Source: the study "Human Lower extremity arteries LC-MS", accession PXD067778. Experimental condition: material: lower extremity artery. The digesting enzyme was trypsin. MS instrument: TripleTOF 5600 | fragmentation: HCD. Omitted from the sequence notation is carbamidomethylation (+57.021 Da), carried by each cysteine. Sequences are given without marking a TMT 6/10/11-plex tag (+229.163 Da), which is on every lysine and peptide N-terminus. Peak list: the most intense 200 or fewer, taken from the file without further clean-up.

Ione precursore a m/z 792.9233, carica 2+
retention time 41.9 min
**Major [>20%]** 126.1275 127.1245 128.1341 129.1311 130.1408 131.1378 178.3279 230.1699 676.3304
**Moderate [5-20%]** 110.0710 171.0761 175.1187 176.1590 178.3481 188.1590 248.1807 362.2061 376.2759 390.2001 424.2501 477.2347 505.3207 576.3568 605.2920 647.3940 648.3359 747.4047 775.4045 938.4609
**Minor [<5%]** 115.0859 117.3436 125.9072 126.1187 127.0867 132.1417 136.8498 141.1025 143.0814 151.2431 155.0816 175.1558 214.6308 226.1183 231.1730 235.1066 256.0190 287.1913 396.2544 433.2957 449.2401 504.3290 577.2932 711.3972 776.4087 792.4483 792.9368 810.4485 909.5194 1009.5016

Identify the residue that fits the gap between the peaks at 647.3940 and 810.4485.
That is a gap of 163.0545, so it matches tyrosine (Y) (residue mass 163.0633).

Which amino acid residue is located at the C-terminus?
Lysine [K].

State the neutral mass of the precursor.
Take the m/z, subtract 1.00728, multiply what remains by 2, and you get 1583.832 Da.

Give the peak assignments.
[(376.28, "y1"), (505.32, "y2"), (576.36, "y3"), (647.39, "y4"), (810.45, "y5"), (909.52, "y6"), (390.20, "b1"), (477.23, "b2"), (605.29, "b3"), (676.33, "b4"), (775.40, "b5"), (938.46, "b6"), (1009.50, "b7"), (362.21, "a1"), (449.24, "a2"), (577.29, "a3"), (648.34, "a4"), (747.40, "a5"), (115.09, "internal-AA-CO"), (143.08, "internal-AA"), (235.11, "internal-YA"), (230.17, "intact tag"), (126.12, "tag reporter"), (126.13, "tag reporter"), (127.12, "tag reporter"), (128.13, "tag reporter"), (129.13, "tag reporter"), (130.14, "tag reporter"), (131.14, "tag reporter"), (132.14, "tag reporter+i"), (231.17, "intact tag+i"), (776.41, "b5+i")]

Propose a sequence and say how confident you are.
CSQAVYAAEK
ID confidence: very likely

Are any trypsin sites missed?
Zero missed sites.

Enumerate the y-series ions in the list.
y1, y2, y3, y4, y5 and y6.

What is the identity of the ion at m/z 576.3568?
The m/z 576.3568 peak is y3, meaning the last 3 residues (AEK), charge 1+.